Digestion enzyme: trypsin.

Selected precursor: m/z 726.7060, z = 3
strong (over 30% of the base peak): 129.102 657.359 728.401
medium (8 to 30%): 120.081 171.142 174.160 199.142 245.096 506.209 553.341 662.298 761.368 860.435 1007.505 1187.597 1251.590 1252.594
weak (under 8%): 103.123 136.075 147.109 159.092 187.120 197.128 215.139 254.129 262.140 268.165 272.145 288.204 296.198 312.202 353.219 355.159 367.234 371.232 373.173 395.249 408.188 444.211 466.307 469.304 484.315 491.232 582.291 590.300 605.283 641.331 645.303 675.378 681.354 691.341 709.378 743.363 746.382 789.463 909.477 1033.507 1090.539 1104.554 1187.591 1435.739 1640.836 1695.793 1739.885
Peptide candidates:
#1 VVITAPSSTAPM(+15.99)FVVGVN(+0.98)EDK, probability 0.75
#2 VVITAPSSTAP(+15.99)MFVVGVN(+0.98)EDK, probability 0.25
Precursor neutral mass: 2177.096 Da
Explained peaks under the best match:
| m/z | ion |
|---|---|
| 120.081 | imm F |
| 129.102 | y1-H2O |
| 199.142 | b2 |
| 245.096 | y4-NH3^2 |
| 262.140 | y2 |
| 373.173 | y3-H2O |
| 444.211 | int(PSSTA) |
| 466.307 | b5-H2O |
| 484.315 | b5 |
| 491.232 | int(PM(+15.99)FV) |
| 506.209 | y4 |
| 590.300 | int(PM(+15.99)FVV) |
| 605.283 | y5 |
| 662.298 | y6 |
| 743.363 | y7-H2O |
| 761.368 | y7 |
| 860.435 | y8 |
| 1007.505 | y9 |
| 1090.539 | y10-CH4SO |
| 1187.597 | y11-CH4SO |
| 1251.590 | y11 |
| 1252.594 | y11 M+1 |